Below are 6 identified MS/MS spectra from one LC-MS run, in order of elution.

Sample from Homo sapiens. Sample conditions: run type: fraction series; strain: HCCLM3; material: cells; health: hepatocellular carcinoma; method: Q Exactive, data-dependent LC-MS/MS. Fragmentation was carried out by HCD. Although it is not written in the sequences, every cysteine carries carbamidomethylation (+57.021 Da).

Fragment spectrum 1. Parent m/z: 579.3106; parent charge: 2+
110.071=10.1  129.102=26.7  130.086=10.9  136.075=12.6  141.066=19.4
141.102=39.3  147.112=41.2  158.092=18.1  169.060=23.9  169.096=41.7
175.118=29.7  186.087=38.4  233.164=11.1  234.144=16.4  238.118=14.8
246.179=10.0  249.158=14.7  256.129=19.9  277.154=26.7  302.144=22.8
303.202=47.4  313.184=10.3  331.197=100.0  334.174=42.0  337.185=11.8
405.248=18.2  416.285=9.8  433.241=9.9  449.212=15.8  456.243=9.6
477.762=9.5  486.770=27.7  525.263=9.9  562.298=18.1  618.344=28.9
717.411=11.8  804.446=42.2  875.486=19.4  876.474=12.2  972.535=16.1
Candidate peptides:
  ANPASVSTVPSK 99%
Modifications: none
Explained intensity: 61%
From protein: Mitochondrial antiviral-signaling protein (MAVS, Q7Z434)
Position in protein: 314-325
Species: Homo sapiens
Order taken from the database: A1-N2, S7-V9
Peak assignments:
331.197,y3
804.446,y8
169.096,internal PA
147.112,y1
141.102,internal PA-CO
186.087,b2
618.344,y6
486.770,y10++
129.102,y1-H2O
169.060,b2-NH3
256.129,internal PAS
875.486,y9
158.092,a2
234.144,y2
972.535,y10
238.118,internal PAS-H2O
717.411,y7
130.086,y1-NH3
313.184,y3-H2O
477.762,y10-H2O++

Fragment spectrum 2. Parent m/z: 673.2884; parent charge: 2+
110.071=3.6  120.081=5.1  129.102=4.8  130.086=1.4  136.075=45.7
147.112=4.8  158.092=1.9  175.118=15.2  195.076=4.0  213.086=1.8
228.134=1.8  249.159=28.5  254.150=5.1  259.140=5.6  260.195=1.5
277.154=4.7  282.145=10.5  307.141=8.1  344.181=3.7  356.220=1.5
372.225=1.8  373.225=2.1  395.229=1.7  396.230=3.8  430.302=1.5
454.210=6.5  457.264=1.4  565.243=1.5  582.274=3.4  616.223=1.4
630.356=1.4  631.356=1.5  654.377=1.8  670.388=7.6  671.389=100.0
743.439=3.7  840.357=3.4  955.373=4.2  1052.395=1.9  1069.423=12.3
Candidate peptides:
  YLNDEEQFCK 99%
Modifications: only the fixed ones
Explained intensity: 45%
From protein: AN1-type zinc finger protein 1 (ZFAND1, Q8TCF1)
Position in protein: 252-261
Species: Homo sapiens
Order taken from the database: Y1-L2
Peak assignments:
136.075,imm Y
249.159,a2
1069.423,y8
307.141,y2
454.210,y3
259.140,b2-H2O
120.081,imm F
129.102,y1-H2O
147.112,y1
277.154,b2
955.373,y7
840.357,y6
582.274,y4
1052.395,y8-NH3
228.134,internal LN
565.243,y4-NH3
130.086,y1-NH3

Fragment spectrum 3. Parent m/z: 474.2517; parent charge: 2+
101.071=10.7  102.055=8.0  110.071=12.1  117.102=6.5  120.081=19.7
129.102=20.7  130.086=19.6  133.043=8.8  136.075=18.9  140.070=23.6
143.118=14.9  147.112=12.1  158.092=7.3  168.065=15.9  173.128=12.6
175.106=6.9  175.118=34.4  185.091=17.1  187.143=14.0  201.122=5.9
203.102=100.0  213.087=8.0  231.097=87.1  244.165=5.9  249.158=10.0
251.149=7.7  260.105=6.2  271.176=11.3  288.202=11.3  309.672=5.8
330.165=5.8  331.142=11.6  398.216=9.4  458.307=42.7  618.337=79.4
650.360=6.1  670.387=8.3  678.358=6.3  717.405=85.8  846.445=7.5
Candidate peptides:
  TQ(deam)VCGILR 99%
Modifications: deamidation on Q2
Explained intensity: 64%
From protein: Glucose-6-phosphate 1-dehydrogenase (G6PD, P11413)
Position in protein: 10-17
Species: Homo sapiens
Order taken from the database: G5-I6
Peak assignments:
203.102,a2
231.097,b2
717.405,y6
618.337,y5
458.307,y4
175.118,y1
331.142,internal CGI
288.202,y2
271.176,y2-NH3
133.043,imm C(cam)
213.087,b2-H2O
846.445,y7
158.092,y1-NH3
260.105,internal VC
330.165,b3
309.672,y5++

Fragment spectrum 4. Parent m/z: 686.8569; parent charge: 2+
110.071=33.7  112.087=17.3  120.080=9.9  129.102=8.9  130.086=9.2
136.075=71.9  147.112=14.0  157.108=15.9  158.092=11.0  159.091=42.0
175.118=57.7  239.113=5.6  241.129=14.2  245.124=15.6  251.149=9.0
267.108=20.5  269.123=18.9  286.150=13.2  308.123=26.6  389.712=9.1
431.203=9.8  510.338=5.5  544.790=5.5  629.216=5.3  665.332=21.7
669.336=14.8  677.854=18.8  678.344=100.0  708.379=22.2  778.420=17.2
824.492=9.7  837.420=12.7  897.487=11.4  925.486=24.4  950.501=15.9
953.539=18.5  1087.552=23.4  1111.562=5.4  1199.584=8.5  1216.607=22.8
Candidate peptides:
  REHLELFWSR 99%
Modifications: none
Explained intensity: 71%
From protein: Clathrin heavy chain 1 (CLTC, Q00610)
Position in protein: 1333-1342
Species: Homo sapiens
Order taken from the database: none
Peak assignments:
678.344,prec-NH3++
175.118,y1
159.091,imm W
110.071,imm H
925.486,b7
1216.607,y9
708.379,y5
665.332,b5
267.108,internal EH
269.123,b2-NH3
677.854,prec-H2O++
112.087,imm R-NH3
778.420,b6
950.501,y7
157.108,y1-H2O
245.124,y2-NH3
286.150,b2
837.420,y6
897.487,a7
158.092,y1-NH3
120.080,imm F
431.203,y3-NH3
389.712,b6++
251.149,internal HL
1199.584,y9-NH3
239.113,internal EH-CO
1111.562,b8

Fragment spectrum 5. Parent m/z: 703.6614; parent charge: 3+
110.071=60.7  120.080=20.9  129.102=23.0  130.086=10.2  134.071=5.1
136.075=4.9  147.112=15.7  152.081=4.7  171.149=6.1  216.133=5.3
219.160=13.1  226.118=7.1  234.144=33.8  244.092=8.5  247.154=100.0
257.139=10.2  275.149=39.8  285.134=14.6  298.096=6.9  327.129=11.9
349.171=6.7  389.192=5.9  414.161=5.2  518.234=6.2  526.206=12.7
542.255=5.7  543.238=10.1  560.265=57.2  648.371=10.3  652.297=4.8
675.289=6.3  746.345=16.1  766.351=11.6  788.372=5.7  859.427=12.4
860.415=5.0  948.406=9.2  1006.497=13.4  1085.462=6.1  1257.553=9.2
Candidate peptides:
  (ac)-HLNEIDLFHCIDPNDSK 99%
Modifications: acetylation on the N-terminus
Explained intensity: 75%
From protein: Prostaglandin E synthase 3 (PTGES3, Q15185)
Position in protein: 49-65
Species: Homo sapiens
Order taken from the database: H1-F8, P13-N14
Peak assignments:
110.071,imm H
560.265,y5
275.149,b2-H2O
234.144,y2
129.102,y1-H2O
120.080,imm F
746.345,b6-H2O
147.112,y1
285.134,internal FH
1006.497,b8-H2O
526.206,internal HCID
859.427,b7-H2O
327.129,internal DPN
766.351,b12-H2O++
130.086,y1-NH3
257.139,internal FH-CO
543.238,y9++
948.406,y8
244.092,internal NE
298.096,internal HC
349.171,y3
675.289,y6
518.234,b4-H2O
1085.462,y9
389.192,b3-H2O
788.372,y7
542.255,y5-H2O
216.133,y2-H2O
414.161,internal PNDS
860.415,b7-NH3
652.297,b10-H2O++
152.081,a1

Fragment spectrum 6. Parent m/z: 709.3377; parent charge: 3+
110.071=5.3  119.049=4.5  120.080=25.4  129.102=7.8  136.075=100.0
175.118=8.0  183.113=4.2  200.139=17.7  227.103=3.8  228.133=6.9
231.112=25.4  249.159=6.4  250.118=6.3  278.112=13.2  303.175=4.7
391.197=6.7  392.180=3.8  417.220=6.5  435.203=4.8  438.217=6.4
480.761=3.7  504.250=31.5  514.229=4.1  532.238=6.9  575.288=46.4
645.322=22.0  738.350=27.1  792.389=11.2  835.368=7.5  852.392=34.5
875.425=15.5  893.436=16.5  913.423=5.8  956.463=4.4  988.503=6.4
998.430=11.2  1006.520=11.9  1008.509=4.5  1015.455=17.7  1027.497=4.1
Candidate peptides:
  (carb)-FMDTVIFTLYNYASNQR 99%
Modifications: carbamylation on the N-terminus
Explained intensity: 62%
From protein: Ras GTPase-activating-like protein IQGAP2 (IQGAP2, Q13576)
Position in protein: 914-930
Species: Homo sapiens
Order taken from the database: F1-L9
Peak assignments:
136.075,imm Y
575.288,y5
852.392,y7
504.250,y4
738.350,y6
120.080,imm F
1015.455,y8
278.112,internal YN
998.430,y8-NH3
175.118,y1
835.368,y7-NH3
391.197,internal LYN
417.220,y3
250.118,internal YN-CO
303.175,y2